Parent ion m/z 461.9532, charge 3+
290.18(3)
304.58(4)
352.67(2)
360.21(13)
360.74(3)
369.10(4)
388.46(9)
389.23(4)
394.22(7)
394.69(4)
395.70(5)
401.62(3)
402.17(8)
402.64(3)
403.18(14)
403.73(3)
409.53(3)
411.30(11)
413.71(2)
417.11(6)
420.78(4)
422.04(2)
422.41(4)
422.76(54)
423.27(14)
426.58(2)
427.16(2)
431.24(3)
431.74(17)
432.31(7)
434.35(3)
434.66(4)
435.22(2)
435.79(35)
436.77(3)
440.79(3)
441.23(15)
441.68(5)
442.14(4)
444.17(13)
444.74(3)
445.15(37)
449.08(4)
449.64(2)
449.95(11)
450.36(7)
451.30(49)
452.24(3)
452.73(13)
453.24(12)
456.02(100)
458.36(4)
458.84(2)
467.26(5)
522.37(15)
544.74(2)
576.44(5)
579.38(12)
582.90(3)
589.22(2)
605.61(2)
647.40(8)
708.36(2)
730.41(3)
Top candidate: [TMTpro]-SIAAGTGAK[TMTpro] 98%
Elemental formula: C48[13C]14H108N12[15N]4O18
Monoisotopic mass: 1382.8379 Da
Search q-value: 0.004
Protein: Peptidase S8/S53 domain-containing protein (KY5_5080, A0A291QEW0)
Location: 276-284
Observed mass: 1382.838 Da
Explained peaks:
* 360.21 = y5-H2O++
* 403.18 = b6++
* 422.76 = b7-H2O++
* 451.30 = y1
* 452.24 = y1 isotope
* 456.02 = prec-H2O+++
* 522.37 = y2
* 576.44 = b3
* 579.38 = y3
* 647.40 = b4

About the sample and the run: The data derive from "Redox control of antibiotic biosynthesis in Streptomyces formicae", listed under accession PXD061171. The sample material stems from Streptomyces formicae. Conditions of this sample: material: whole-cell biomass; medium: SFM agar; time: 5 days growth. Digestion: trypsin. Run on Orbitrap Eclipse, fragmented with CID. Low-resolution MS/MS; allow 0.5 m/z on fragment masses.